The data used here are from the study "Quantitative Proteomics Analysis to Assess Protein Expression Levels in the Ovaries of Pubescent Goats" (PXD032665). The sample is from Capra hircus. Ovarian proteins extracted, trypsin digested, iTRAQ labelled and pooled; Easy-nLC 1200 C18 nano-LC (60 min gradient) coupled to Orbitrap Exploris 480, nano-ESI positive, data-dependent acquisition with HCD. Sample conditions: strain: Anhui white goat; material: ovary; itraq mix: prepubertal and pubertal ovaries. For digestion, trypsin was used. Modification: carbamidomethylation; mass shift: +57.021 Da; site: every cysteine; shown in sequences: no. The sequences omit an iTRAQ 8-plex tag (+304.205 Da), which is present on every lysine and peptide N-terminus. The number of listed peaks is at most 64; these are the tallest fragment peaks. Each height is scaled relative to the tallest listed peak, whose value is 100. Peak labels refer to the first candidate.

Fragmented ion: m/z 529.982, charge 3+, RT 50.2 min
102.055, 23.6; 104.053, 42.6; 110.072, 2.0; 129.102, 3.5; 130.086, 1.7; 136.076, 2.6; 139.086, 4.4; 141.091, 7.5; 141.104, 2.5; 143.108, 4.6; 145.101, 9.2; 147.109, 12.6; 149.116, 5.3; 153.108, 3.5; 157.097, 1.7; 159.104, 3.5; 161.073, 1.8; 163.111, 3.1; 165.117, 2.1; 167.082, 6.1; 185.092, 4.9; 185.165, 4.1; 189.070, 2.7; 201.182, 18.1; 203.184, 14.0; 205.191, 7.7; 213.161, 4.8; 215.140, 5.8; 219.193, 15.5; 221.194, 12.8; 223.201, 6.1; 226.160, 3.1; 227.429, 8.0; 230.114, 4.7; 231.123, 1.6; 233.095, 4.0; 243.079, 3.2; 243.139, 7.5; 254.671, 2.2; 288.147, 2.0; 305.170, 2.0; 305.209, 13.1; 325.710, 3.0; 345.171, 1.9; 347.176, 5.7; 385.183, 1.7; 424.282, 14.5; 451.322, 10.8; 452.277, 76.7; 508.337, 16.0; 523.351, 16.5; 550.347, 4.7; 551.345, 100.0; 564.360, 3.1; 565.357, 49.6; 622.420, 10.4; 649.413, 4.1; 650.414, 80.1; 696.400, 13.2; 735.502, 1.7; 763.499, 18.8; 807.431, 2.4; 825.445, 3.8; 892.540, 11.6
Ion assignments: immonium E at 102.055, immonium M at 104.053, int(MG-CO) at 161.073, int(VL-CO) at 185.165, int(MG) at 189.070, int(VL) at 213.161, y(1) 2+ at 226.160, y(2) 2+ at 254.671, tag ion at 305.209, a(1) at 424.282, y(1) at 451.322, b(1) at 452.277, y(2) at 508.337, a(2) at 523.351, b(2) at 551.345, y(3) at 565.357, a(3) at 622.420, b(3) at 650.414, y(4) at 696.400, a(4) at 735.502, b(4) at 763.499, y(5)-H2O at 807.431, y(5) at 825.445, b(5) at 892.540
Possible peptides: {"FVVLEMGGK": "99%"}
Modified residues: only the fixed ones
Theoretical neutral mass: 1586.9316 Da
Matched intensity: 71%
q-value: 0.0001
Neutral mass: 1586.924 Da